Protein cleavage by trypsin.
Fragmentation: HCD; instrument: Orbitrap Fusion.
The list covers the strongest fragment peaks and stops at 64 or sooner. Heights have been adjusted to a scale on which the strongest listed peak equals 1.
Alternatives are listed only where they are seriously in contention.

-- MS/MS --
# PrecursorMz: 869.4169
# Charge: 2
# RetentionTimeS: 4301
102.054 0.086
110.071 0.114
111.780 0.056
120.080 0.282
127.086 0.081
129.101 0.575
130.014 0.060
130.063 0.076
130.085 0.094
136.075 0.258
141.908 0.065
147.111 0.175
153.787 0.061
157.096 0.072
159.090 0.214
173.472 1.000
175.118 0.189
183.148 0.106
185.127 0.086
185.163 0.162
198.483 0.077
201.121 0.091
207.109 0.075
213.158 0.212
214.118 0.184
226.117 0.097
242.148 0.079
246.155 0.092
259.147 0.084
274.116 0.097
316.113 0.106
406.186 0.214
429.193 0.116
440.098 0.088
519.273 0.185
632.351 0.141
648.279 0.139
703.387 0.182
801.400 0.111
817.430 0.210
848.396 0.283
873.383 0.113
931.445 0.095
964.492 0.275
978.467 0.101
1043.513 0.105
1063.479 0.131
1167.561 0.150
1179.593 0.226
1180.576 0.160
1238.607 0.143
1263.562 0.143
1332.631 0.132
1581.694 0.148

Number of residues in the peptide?
It has 15 residues.

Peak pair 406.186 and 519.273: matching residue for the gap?
The step is 113.087; leucine or isoleucine (L/I) has residue mass 113.084 and matches it.

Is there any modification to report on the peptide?
Yes. What should be reported: carbamidomethylation on the N-terminus and carbamidomethylation on C13.

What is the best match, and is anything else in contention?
{"[Carbamidomethyl]-VGTDESQFNAILC[Carbamidomethyl]AR": "probable, 85%"}

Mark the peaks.
175.118 y1
246.155 y2
406.186 y3
519.273 y4
632.351 y5
703.387 y6
817.430 y7
964.492 y8
1179.593 y10
157.096 b1
214.118 b2
1332.631 b12
129.101 a1
102.054 immonium E
120.080 immonium F

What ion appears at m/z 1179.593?
The peak at m/z 1179.593 is the ion y10, which here means the last 10 residues (SQFNAILCAR), charge 1+.

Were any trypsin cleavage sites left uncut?
Zero missed sites.